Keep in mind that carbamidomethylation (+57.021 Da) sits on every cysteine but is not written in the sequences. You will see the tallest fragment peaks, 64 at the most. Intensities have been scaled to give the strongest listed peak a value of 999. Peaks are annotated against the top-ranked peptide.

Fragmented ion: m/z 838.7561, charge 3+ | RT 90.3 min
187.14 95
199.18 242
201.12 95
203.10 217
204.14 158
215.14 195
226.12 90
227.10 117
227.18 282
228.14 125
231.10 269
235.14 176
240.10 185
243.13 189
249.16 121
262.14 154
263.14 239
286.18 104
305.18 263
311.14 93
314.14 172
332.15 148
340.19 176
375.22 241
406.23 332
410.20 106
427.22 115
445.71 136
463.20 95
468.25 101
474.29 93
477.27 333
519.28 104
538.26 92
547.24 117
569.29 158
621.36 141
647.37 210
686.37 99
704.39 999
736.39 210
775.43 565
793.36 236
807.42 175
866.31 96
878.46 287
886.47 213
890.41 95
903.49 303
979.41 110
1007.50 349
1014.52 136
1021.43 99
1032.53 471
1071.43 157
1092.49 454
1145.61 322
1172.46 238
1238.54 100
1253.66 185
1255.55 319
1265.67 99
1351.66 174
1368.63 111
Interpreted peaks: y2 +DK (262.14); y3 +L (375.22); y4 +V (474.29); y5 +F (621.36); y6 +D (736.39); y7 +A (807.42); y8 +A (878.46); y9 +E (1007.50); y13 (1351.66); b2 +TE (231.10); b3 +T (332.15); b3-H2O (314.14); b4-H2O (427.22); b6-H2O (569.29); a2 (203.10); TLA internal (286.18)
Possible peptides:
- TETLAALTNFTSGSIEAADFVLDK, probability 0.90
Intensity explained: 23%; Residues whose order the peaks leave open: T1-E2, L4-T11, S12-I15, D23-K24
Probably mixed in: LLYECNPMAYIIEQAGGLATTGK, charge 3, m/z 838.42; its peaks: y2 (204.14); b2 (227.18); y3 (305.18); b4 (519.28); y7 (647.37); y8 (704.39); y9 (775.43); b6 (793.36); b7 (890.41); y10 (903.49); y11 (1032.53); b9 (1092.49); y12 (1145.61); b10 (1255.55); b11 (1368.63)

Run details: The runs appear to be proteomic (1 µg total) injections of what may be sand samples, possibly extracted with acetic acid. They fall into two groups (e1 and e2) with three runs each. Digestion of the proteins employed trypsin. Acquired with HCD fragmentation.